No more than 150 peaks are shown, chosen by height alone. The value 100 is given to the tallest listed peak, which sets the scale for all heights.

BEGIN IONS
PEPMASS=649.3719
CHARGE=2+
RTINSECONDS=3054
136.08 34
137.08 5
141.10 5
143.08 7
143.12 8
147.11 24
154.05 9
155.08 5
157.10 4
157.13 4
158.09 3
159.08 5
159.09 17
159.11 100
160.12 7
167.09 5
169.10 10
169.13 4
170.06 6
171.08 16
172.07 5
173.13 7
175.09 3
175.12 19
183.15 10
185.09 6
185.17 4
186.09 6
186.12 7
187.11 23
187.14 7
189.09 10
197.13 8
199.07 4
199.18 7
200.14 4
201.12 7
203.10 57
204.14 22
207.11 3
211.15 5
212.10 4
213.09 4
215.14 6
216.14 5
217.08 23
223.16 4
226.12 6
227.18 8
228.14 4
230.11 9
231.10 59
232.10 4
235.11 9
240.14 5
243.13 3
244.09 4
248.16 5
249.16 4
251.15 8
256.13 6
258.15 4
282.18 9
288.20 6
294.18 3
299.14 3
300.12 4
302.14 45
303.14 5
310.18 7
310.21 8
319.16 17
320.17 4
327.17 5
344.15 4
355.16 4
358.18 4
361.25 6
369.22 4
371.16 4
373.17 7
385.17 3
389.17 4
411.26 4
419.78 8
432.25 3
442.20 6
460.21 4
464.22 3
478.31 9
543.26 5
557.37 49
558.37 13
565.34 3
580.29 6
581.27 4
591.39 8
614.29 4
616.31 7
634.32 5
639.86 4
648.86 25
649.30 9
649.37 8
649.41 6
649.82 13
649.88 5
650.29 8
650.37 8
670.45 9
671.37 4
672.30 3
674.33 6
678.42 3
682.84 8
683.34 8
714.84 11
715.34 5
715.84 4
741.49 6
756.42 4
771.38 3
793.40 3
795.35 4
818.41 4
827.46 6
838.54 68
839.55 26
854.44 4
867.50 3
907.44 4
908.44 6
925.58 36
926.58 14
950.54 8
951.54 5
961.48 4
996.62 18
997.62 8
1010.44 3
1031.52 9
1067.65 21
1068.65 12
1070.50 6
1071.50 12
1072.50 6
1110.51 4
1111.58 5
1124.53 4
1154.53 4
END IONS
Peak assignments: 147.11 y1 | 248.16 y2 | 361.25 y3 | 557.37 y5 | 670.45 y6 | 741.49 y7 | 838.54 y8 | 419.78 y8(2+) | 925.58 y9 | 996.62 y10 | 1067.65 y11 | 231.10 b2 | 302.14 b3 | 373.17 b4 | 460.21 b5 | 411.26 y8-NH3(2+) | 213.09 b2-H2O | 355.16 b4-H2O | 442.20 b5-H2O | 203.10 a2 | 212.10 int. AAS-H2O | 230.11 int. AAS | 256.13 int. ASP | 282.18 int. PAL | 310.21 int. LPV | 327.17 int. AASP | 369.22 int. SPAL | 478.31 int. PALPV | 591.39 int. PALPVI | 232.10 b2 iso1 | 303.14 b3 iso1 | 558.37 y5 iso1 | 839.55 y8 iso1 | 926.58 y9 iso1 | 997.62 y10 iso1 | 1068.65 y11 iso1
Assignment: SE[+14.0157]AASPALPVITK, very likely, 90%
Chemical formula: C58H100N14O19 | Mass error: +0.3 ppm | Share of listed intensity explained: 40% | Source protein: Forkhead box protein C2 (FOXC2, Q99958) | Position in protein: 215-227

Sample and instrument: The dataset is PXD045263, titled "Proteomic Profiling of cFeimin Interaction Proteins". Species of origin: Homo sapiens. Sample details: strain: HSkMC; material: skeletal muscle cells; genotype: overexpression of Flag-tagged cFeimin; treatment: adenoviral infection; bait Flag-cFeimin; time: 48 h differentiation; extract: anti-Flag (DYKDDDK) agarose pull-down; fraction: gel region 50-75 kDa. Proteins were cut into peptides with trypsin. How were the spectra acquired? On Orbitrap Fusion, using HCD.